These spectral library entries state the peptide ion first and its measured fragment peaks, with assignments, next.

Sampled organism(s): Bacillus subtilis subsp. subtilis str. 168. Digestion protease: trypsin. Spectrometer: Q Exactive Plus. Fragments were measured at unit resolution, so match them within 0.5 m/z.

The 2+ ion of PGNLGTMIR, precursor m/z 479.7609
155.09	6 (b2)
175.13	5 (y1)
200.22	2
269.08	34 (b3)
270.07	4
288.31	3 (y2)
325.17	2
337.17	3
354.14	22
355.30	3
365.07	9
366.11	2
382.23	16 (b4)
419.35	9 (y3)
422.14	7
423.16	1
439.07	2
453.57	1
502.43	1
505.17	3
520.42	14 (y4)
521.49	2 (y4 13C)
522.30	2 (b6-H2O)
523.23	1
559.31	9 (y5-H2O)
560.44	4 (y5-H2O 13C)
577.41	100 (y5)
578.41	27 (y5 13C)
653.35	2
654.40	3 (b7-NH3)
672.59	2
673.48	1
690.47	17 (y6)
691.53	5 (y6 13C)
700.58	1
749.35	2
750.33	1
766.56	2
767.34	3 (b8-NH3)
769.71	1
786.56	3 (y7-H2O)
787.46	3 (y7-NH3)
804.56	14 (y7)
805.51	6 (y7 13C)
843.86	3
844.67	5
861.48	13 (y8)
862.60	9 (y8 13C)
871.51	2
872.53	2
Match confidence: 99%